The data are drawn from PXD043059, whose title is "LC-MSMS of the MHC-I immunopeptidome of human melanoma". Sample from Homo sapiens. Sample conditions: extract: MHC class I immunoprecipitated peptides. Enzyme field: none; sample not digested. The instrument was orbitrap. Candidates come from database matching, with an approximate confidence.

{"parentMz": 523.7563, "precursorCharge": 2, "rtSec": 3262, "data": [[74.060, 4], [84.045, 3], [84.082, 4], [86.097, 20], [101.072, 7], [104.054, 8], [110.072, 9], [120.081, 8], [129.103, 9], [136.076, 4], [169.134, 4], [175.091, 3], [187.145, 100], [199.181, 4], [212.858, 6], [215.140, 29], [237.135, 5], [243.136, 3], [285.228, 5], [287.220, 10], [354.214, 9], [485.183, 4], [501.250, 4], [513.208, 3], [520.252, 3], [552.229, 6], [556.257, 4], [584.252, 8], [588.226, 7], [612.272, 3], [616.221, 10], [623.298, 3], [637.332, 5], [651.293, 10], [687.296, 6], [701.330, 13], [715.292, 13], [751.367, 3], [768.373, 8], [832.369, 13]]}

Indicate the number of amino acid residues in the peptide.
9 residues.

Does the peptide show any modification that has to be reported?
Yes, oxidation on M6.

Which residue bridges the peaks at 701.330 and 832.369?
The two peaks differ by 131.039; this matches methionine (M), residue mass 131.040.

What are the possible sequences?
TLMAEM[+15.9949]HVV
ID confidence: 0.99

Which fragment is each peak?
mz,ion
74.060,a1+
84.045,Imm-E-H2O
86.097,Imm-L/I
104.054,Imm-M
110.072,Imm-H
187.145,a2+
215.140,b2+
237.135,int. HV
354.214,y3+
485.183,int. AEM[+15.9949]H
501.250,y4+
637.332,y6-CH4SO+
701.330,y6+
768.373,y7-CH4SO+
832.369,y7+

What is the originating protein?
Nucleosome-remodeling factor subunit BPTF (BPTF, Q12830), residues 281 to 289.

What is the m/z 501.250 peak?
m/z 501.250 is labelled y4+, which refers to the last 4 residues (MHVV), charge 1+.

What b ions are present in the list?
b2.

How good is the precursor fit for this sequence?
Taking 523.7541 as the calculated m/z, the error equals +4.2 ppm.